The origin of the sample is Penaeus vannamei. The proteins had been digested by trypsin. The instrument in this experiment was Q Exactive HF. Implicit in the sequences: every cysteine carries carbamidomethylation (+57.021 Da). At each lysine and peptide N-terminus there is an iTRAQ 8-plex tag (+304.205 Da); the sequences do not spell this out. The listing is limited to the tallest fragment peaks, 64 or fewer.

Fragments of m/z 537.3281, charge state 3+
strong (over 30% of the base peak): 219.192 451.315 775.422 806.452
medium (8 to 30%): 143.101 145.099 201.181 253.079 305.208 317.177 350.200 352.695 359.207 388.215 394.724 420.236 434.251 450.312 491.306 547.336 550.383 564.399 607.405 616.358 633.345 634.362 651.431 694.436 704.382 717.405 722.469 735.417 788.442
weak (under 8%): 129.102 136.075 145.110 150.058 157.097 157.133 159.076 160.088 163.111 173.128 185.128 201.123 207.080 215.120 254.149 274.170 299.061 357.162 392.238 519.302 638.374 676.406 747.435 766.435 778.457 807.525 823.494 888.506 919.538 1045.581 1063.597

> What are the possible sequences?
DVNAAIASIK - 0.99

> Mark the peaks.
451.315 = y(1), 564.399 = y(2), 651.431 = y(3), 722.469 = y(4), 420.236 = b(1), 519.302 = b(2), 633.345 = b(3), 704.382 = b(4), 775.422 = b(5), 888.506 = b(6), 392.238 = a(1), 491.306 = a(2), 305.208 = cleaved tag

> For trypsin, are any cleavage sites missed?
No site was missed.

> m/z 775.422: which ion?
The signal at m/z 775.422 is annotated b(5): the first 5 residues (DVNAA), charge 1+.

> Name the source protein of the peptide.
Tubulin alpha chain (C7M84_013964, A0A423SUS6), residues 370 to 379 (other genes whose proteins hold it: 4).